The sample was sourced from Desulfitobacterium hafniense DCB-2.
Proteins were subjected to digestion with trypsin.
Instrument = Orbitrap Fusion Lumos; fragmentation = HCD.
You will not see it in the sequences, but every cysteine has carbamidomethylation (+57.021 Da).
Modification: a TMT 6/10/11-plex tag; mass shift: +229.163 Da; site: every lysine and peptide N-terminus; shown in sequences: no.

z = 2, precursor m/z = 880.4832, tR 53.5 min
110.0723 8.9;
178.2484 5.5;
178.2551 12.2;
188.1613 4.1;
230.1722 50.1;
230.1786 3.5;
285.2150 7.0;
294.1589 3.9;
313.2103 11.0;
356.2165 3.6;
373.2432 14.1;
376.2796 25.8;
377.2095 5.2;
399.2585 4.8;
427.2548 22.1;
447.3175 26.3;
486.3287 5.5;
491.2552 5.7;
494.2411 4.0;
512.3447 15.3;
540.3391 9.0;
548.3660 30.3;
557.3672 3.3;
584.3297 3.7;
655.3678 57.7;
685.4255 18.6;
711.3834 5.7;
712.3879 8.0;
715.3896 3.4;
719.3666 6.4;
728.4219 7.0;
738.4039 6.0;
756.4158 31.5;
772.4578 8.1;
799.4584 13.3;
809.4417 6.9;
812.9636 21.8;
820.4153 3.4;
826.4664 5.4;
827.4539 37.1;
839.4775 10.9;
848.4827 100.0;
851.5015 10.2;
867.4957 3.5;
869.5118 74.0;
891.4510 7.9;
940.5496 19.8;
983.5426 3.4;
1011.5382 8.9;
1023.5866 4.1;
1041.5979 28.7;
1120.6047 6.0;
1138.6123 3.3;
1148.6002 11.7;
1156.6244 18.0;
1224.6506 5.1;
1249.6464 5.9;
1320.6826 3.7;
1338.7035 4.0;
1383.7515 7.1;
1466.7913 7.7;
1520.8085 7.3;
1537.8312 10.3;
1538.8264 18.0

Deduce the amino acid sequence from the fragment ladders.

For precursor m/z 880.4832 and charge 2+: neutral mass 1758.952 Da.

y series, C-terminal end first, starting from the mass of water plus a proton (19.018):
y1 376.2796: +357.2618 = K(+229.16)
y2 447.3175: +71.0379 = A
y3 548.3660: +101.0485 = T
y4 685.4255: +137.0595 = H
y5 772.4578: +87.0323 = S
y6 869.5118: +97.0540 = P
y7 940.5496: +71.0378 = A
y8 1041.5979: +101.0483 = T
y9 1156.6244: +115.0265 = D
y11 1383.7515: +227.1271 = a mass that would fit A + R, or L/I + N, or Q + V
The last y ion falls 376.21 short of MH+, which corresponds to M(+15.99) with the terminal +229.16

b ladder (N-terminus first), start = proton (1.007):
b1 377.2095: +376.2022 = M(+15.99) with the terminal +229.16
b2 491.2552: +114.0457 = N
b4 719.3666: +228.1114 = a mass that would fit D + L/I, or E + V, or M + P
b5 820.4153: +101.0487 = T
b6 891.4510: +71.0357 = A

Given the precursor mass, the b ion at 491.2552 and the y ion at 1156.6244 break bonds that are 113.09 apart: L/I

With a calculated mass of 1758.934 Da, M[Oxidation]NIDTAPSHTAK is the matched peptide. Telling L from I takes more than these masses.

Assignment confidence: 0.99
What each peak is: 376.2796 -> y(1), 447.3175 -> y(2), 548.3660 -> y(3), 685.4255 -> y(4), 772.4578 -> y(5), 869.5118 -> y(6), 940.5496 -> y(7), 1041.5979 -> y(8), 1156.6244 -> y(9), 1383.7515 -> y(11), 377.2095 -> b(1), 491.2552 -> b(2), 719.3666 -> b(4), 820.4153 -> b(5), 891.4510 -> b(6), 851.5015 -> y(6)-H2O, 1023.5866 -> y(8)-H2O, 1138.6123 -> y(9)-H2O, 427.2548 -> b(2)-CH4SO, 540.3391 -> b(3)-CH4SO, 655.3678 -> b(4)-CH4SO, 756.4158 -> b(5)-CH4SO, 827.4539 -> b(6)-CH4SO, 1011.5382 -> b(8)-CH4SO, 1148.6002 -> b(9)-CH4SO, 1249.6464 -> b(10)-CH4SO, 1320.6826 -> b(11)-CH4SO, 848.4827 -> p-CH4SO(2+), 494.2411 -> int PSHTA, 110.0723 -> Imm-H, 230.1722 -> whole tag